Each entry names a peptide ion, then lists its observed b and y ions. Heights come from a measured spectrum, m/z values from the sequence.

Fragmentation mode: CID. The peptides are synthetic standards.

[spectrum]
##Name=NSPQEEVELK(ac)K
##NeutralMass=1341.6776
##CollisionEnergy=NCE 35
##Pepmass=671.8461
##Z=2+
(317.218 2) [y2]
(430.302 3) [y3]
(559.345 7) [y4]
(571.309 100) [y9++]
(614.825 7) [y10++]
(658.413 3) [y5]
(784.347 2) [b7]
(787.456 4) [y6]
(913.390 1) [b8]
(916.499 3) [y7]
(1026.474 2) [b9]
(1141.610 8) [y9]
(1196.579 4) [b10]

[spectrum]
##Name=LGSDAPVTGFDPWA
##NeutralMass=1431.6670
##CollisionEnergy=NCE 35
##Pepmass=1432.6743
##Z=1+
(444.209 2) [b5]
(488.214 3) [y4]
(541.262 2) [b6]
(640.330 5) [b7]
(741.378 16) [b8]
(793.352 26) [y7]
(798.399 7) [b9]
(945.468 27) [b10]
(989.473 42) [y9]
(1060.510 100) [y10]
(1157.547 8) [b12]
(1175.537 1) [y11]
(1319.590 1) [y13]
(1343.627 55) [b13]

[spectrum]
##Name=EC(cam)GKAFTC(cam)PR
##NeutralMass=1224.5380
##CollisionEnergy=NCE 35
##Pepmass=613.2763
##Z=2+
(272.172 10) [y2]
(432.202 20) [y3]
(468.740 20) [y8++]
(533.250 40) [y4]
(546.234 10) [b5]
(548.755 70) [y9++]
(680.318 70) [y5]
(751.356 100) [y6]
(936.472 30) [y8]

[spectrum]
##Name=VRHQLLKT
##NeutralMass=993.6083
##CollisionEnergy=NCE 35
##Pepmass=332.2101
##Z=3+
(120.066 33) [y1]
(128.592 58) [b2++]
(197.121 33) [b3++]
(248.160 17) [y2]
(256.177 17) [b2]
(261.151 75) [b4++]
(301.697 42) [y5++]
(317.693 100) [b5++]
(361.245 42) [y3]
(370.227 17) [y6++]
(374.235 25) [b6++]
(393.236 100) [b3]
(438.282 75) [b7++]
(448.277 67) [y7++]
(474.329 25) [y4]
(521.294 25) [b4]
(634.378 8) [b5]
(747.462 8) [b6]

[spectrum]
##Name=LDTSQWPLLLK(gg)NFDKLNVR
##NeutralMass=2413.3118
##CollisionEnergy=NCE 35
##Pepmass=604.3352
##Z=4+
(229.118 7) [b2]
(315.208 2) [y5++]
(330.166 1) [b3]
(388.230 1) [y3]
(446.256 1) [y7++]
(454.261 5) [y10+++]
(491.956 10) [y11+++]
(501.314 1) [y4]
(503.277 6) [y8++]
(529.651 2) [y12+++]
(545.257 4) [b5]
(562.002 46) [y13+++]
(624.346 35) [y9++]
(629.409 1) [y5]
(666.714 10) [y15+++]
(680.888 20) [y10++]
(695.725 16) [y16+++]
(705.393 1) [b11++]
(714.385 4) [b17+++]
(729.408 100) [y17+++]
(731.336 4) [b6]
(737.430 32) [y11++]
(762.414 17) [b12++]
(767.750 23) [y18+++]
(793.972 7) [y12++]
(828.389 2) [b7]
(842.499 20) [y13++]
(935.539 4) [y14++]
(941.473 2) [b8]
(999.568 2) [y15++]
(1043.084 1) [y16++]

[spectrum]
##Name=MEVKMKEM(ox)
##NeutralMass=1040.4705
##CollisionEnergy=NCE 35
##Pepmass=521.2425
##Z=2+
(166.053 14) [y1]
(244.631 7) [b4++]
(261.090 78) [b2]
(277.619 17) [y4++]
(295.096 7) [y2]
(341.667 9) [y5++]
(360.159 26) [b3]
(374.198 3) [b6++]
(391.201 100) [y6++]
(423.191 23) [y3]
(438.720 19) [b7++]
(455.722 14) [y7++]
(488.254 15) [b4]
(554.231 61) [y4]
(619.294 17) [b5]
(682.326 65) [y5]
(747.389 14) [b6]
(781.395 93) [y6]
(876.432 22) [b7]
(910.437 14) [y7]

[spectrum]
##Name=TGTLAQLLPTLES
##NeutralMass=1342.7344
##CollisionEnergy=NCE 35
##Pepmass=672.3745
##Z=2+
(235.092 2) [y2]
(348.177 2) [y3]
(373.208 2) [b4]
(444.245 3) [b5]
(449.224 1) [y4]
(546.277 100) [y5]
(572.304 7) [b6]
(659.361 15) [y6]
(685.388 12) [b7]
(772.445 6) [y7]
(798.472 83) [b8]
(895.525 2) [b9]
(900.504 6) [y8]
(971.541 4) [y9]
(996.572 6) [b10]
(1084.625 1) [y10]
(1109.656 12) [b11]
(1238.699 2) [b12]